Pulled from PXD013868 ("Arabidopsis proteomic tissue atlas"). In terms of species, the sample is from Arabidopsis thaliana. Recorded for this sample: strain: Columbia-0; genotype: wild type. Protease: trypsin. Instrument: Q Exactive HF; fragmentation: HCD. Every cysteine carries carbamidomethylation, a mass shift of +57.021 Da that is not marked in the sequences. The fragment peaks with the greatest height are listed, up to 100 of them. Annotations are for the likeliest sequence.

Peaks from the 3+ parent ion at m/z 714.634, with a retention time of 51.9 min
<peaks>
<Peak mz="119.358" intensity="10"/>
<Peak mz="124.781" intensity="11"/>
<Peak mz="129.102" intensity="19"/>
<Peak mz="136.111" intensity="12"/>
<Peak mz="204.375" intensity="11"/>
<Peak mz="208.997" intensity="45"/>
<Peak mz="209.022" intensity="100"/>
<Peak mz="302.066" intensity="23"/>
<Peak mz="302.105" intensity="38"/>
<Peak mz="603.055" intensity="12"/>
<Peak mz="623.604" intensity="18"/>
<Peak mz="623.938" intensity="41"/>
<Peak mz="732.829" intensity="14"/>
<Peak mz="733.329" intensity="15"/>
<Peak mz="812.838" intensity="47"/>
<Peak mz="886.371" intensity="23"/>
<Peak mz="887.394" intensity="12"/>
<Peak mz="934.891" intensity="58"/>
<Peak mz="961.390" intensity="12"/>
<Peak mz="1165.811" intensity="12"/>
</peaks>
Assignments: 732.829 is y11^2 | 812.838 is y12^2 +C | 886.371 is y13^2 +F | 934.891 is y14^2 +P | 623.604 is y14^3 | 733.329 is y11^2 isotope
Call: GDTPFCSEECREEQIER [0.90]
Intensity explained: 33% | Backbone bonds with an ion: 4 of 16 | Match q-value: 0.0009 | Observed mass: 2140.880 Da | Stretches of unproven order: G1-T3, S7-R17